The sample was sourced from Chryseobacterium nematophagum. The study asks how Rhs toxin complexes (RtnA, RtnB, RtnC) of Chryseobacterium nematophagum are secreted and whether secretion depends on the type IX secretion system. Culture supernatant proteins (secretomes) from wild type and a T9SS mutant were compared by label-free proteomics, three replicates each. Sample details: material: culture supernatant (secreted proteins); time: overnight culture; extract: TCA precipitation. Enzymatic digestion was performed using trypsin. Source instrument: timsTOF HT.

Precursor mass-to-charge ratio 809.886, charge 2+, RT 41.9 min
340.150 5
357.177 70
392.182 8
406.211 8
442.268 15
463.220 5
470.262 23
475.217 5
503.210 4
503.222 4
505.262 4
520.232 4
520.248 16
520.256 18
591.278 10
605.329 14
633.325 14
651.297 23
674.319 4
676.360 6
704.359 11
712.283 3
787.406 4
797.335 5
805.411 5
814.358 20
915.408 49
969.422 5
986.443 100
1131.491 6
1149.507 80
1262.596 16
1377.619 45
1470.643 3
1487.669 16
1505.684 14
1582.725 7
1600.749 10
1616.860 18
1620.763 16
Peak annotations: y3 = 406.211, y4 = 520.256, y5 = 651.297, y6 = 814.358, y7 = 915.408, y8 = 986.443, y9 = 1149.507, y10 = 1262.596, y11 = 1377.619, y12 = 1505.684, b3 = 357.177, b4 = 470.262, b5 = 633.325, b6 = 704.359, b7 = 805.411, y6-NH3 = 797.335, y8-NH3 = 969.422, y9-H2O = 1131.491, y12-H2O = 1487.669, b3-NH3 = 340.150, b7-H2O = 787.406, a4 = 442.268, a5 = 605.329, internal-DLY = 392.182, internal-DLYA = 463.220
Putative IDs: {"IQDLYATYMNMQK": "99%"}
Calculated monoisotopic mass: 1617.7531 Da
Precursor neutral mass: 1617.757 Da
Residues the ladder does not order: M11-K13